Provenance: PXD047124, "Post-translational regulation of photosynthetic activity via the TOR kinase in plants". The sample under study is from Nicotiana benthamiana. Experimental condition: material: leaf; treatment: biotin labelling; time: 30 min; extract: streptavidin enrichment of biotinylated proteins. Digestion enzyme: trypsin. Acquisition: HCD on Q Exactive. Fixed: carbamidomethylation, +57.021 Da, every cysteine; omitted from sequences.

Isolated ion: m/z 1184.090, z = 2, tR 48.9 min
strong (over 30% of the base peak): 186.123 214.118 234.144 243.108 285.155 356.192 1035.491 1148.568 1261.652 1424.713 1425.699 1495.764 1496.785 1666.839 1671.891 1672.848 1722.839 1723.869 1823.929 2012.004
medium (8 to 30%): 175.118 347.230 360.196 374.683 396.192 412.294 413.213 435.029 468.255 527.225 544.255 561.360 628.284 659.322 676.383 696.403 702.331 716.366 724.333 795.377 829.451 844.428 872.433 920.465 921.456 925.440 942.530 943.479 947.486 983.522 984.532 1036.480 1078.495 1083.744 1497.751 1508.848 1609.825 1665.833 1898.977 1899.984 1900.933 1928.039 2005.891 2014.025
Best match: NVAAGMTGGLAYILDEDDTLISK
Match confidence: 99%
Chemical formula: C102H167N25O37S
Theoretical neutral mass: 2366.1675 Da
Bond coverage: 16 of 22
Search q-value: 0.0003
Precursor neutral mass: 2366.165 Da
Order taken from the database: N1-V2, T7-G8, G9-L10, E16-D17, T19-L20, S22-K23
Fragment annotation:
mz,ion
234.144,y2
347.230,y3
561.360,y5
676.383,y6
920.465,y8
1035.491,y9
1148.568,y10
1261.652,y11
1424.713,y12
1495.764,y13
1665.833,y15
1823.929,y17
2012.004,y19
214.118,b2
285.155,b3
356.192,b4
413.213,b5
544.255,b6
702.331,b8
872.433,b10
943.479,b11
396.192,b5-NH3
527.225,b6-NH3
628.284,b7-NH3
925.440,b11-H2O
186.123,a2
1666.839,y15 13C